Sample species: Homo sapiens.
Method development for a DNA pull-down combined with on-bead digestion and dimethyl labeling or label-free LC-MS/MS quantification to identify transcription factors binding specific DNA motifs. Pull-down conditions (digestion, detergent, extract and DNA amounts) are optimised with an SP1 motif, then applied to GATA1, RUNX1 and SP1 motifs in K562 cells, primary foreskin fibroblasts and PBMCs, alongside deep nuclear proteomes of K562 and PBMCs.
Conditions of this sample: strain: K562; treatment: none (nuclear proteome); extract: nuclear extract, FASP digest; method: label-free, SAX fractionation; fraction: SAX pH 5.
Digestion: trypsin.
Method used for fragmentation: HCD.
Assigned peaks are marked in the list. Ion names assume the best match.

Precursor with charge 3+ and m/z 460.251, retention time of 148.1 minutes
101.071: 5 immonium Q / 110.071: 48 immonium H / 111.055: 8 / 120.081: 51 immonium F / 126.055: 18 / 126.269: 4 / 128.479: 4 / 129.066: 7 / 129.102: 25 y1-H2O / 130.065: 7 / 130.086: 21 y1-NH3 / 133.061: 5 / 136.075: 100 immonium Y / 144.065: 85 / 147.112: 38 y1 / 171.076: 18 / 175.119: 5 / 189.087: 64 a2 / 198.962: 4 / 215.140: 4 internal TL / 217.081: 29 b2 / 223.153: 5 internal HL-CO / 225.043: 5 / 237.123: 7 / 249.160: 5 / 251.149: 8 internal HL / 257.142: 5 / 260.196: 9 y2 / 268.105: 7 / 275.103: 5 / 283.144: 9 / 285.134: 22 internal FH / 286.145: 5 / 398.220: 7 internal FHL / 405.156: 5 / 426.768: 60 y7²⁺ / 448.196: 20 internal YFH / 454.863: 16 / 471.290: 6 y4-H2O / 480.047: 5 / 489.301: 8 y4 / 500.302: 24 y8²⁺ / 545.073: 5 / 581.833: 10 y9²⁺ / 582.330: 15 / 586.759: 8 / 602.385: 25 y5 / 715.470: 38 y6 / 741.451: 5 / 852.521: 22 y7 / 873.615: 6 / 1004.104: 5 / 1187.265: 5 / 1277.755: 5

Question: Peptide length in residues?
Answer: Length: 11 residues.

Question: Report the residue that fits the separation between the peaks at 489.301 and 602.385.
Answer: The gap equals 113.084 and corresponds to leucine or isoleucine (L/I), which has a residue mass of 113.084.

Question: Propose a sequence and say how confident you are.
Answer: DTYFHLLQTLK (very high, 99%)

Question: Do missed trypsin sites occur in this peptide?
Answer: No, none.

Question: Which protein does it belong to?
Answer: Fanconi anemia group G protein (FANCG, O15287), residues 549 to 559.